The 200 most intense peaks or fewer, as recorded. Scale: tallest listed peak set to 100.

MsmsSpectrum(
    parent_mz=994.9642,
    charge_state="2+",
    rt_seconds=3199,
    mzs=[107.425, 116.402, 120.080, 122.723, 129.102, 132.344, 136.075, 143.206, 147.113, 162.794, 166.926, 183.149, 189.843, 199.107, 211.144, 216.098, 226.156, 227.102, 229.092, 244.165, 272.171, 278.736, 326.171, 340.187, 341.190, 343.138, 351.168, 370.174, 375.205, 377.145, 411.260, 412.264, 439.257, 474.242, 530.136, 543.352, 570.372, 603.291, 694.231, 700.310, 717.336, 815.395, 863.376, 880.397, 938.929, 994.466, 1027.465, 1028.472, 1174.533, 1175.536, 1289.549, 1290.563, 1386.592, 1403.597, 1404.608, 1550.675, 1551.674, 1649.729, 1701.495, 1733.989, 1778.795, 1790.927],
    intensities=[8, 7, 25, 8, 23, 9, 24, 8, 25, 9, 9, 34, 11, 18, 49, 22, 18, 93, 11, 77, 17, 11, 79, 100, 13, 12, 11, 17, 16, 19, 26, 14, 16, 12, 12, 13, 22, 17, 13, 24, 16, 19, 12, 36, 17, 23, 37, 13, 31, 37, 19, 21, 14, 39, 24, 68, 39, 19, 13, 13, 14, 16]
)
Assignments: 147.113 is y1 +K, 244.165 is y2 +P, 375.205 is y3 +M, 603.291 is y5 +NN, 717.336 is y6 +N, 880.397 is y7 +Y, 1027.465 is y8 +F, 1174.533 is y9 +F, 1289.549 is y10 +D, 1403.597 is y11 +N, 1550.675 is y12 +F, 1649.729 is y13 +V, 1778.795 is y14 +E, 211.144 is b2 +LP, 340.187 is b3 +E, 439.257 is b4 +V, 815.395 is b7 +FND, 129.102 is y1-H2O, 226.156 is y2-H2O, 700.310 is y6-NH3, 863.376 is y7-NH3, 1386.592 is y11-NH3, 183.149 is a2, 411.260 is a4, 199.107 is int. PE-CO, 227.102 is int. PE, 229.092 is int. NN, 326.171 is int. PEV, 343.138 is int. NNN, 377.145 is int. FND, 120.080 is Imm-F, 136.075 is Imm-Y, 341.190 is b3 M+1, 412.264 is a4 M+1, 1028.472 is y8 M+1, 1175.536 is y9 M+1, 1404.608 is y11 M+1, 1551.674 is y12 M+1
Leading candidate: LPEVFNDFFYNNNMPK
Estimated probability: 0.99
Elemental formula: C93H129N21O26S | Explained intensity: 79% | Bond coverage: 13 of 15 | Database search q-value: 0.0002 | Observed mass: 1987.914 Da | Peptide ends: one end was not made by the enzyme

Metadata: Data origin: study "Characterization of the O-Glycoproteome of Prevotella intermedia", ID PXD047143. The origin of the sample is Prevotella intermedia ATCC 25611 = DSM 20706. The sample: strain: ATCC 25611. Proteins were subjected to digestion with trypsin. Instrument of acquisition: Orbitrap Fusion Lumos.